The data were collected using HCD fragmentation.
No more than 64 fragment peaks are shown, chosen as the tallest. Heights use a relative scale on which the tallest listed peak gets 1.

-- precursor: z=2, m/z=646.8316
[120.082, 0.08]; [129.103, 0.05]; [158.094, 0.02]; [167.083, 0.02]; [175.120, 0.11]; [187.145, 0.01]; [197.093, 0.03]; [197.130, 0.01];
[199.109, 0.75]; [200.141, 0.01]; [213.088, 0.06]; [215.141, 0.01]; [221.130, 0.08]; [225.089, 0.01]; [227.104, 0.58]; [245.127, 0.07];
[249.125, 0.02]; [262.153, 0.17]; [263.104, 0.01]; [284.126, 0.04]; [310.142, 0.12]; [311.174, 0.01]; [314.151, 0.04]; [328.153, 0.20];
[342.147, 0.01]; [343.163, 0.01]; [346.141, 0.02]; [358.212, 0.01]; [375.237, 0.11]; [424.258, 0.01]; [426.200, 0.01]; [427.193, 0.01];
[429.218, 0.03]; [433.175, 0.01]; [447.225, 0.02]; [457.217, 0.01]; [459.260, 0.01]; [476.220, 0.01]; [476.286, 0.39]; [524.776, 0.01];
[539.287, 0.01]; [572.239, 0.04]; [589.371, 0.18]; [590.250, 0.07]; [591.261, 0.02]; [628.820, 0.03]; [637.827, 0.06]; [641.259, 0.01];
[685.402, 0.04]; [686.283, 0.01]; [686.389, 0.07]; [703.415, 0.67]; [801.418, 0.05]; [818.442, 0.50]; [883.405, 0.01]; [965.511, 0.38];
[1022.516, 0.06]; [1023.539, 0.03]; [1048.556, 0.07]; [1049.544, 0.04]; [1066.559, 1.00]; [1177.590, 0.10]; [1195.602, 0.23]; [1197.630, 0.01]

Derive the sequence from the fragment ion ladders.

Neutral precursor mass: 1291.649 Da, from m/z 646.8316 at charge 2+.

With water plus a proton (19.018) as the starting point, the y ladder from the C-terminus reads:
y1 175.120: +156.102 = R
y2 262.153: +87.033 = S
y3 375.237: +113.084 = L/I
y4 476.286: +101.049 = T
y5 589.371: +113.085 = L/I
y6 703.415: +114.044 = N
y7 818.442: +115.027 = D
y8 965.511: +147.069 = F
y9 1066.559: +101.048 = T
y10 1195.602: +129.043 = E
From the last y ion up to MH+: 97.05 = P

b series, read from the N-terminus, starting from a proton (1.007):
b2 227.104: +226.097 = tentatively E + P, order unknown
b3 328.153: +101.049 = T
b5 590.250: +262.097 = tentatively D + F, or M + M, order unknown

Match: PETFDNITISR, calculated mass 1291.641 Da. Note that the steps do not separate L from I.

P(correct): 0.99
Peaks accounted for: [(120.082, "imm F"), (158.094, "y1-NH3"), (175.120, "y1"), (187.145, "internal-IT-CO"), (197.130, "internal-IT-H2O"), (199.109, "a2"), (215.141, "internal-IT"), (221.130, "internal-TF-CO"), (227.104, "b2"), (245.127, "y2-NH3"), (249.125, "internal-TF"), (262.153, "y2"), (263.104, "internal-FD"), (310.142, "b3-H2O"), (328.153, "b3"), (343.163, "internal-DNI"), (358.212, "y3-NH3"), (375.237, "y3"), (459.260, "y4-NH3"), (476.286, "y4"), (524.776, "y9-H2O^2"), (572.239, "b5-H2O"), (589.371, "y5"), (590.250, "b5"), (637.827, "parent-H2O^2"), (685.402, "y6-H2O"), (686.283, "b6-H2O"), (686.389, "y6-NH3"), (703.415, "y6"), (801.418, "y7-NH3"), (818.442, "y7"), (965.511, "y8"), (1048.556, "y9-H2O"), (1066.559, "y9"), (1177.590, "y10-H2O"), (1195.602, "y10")]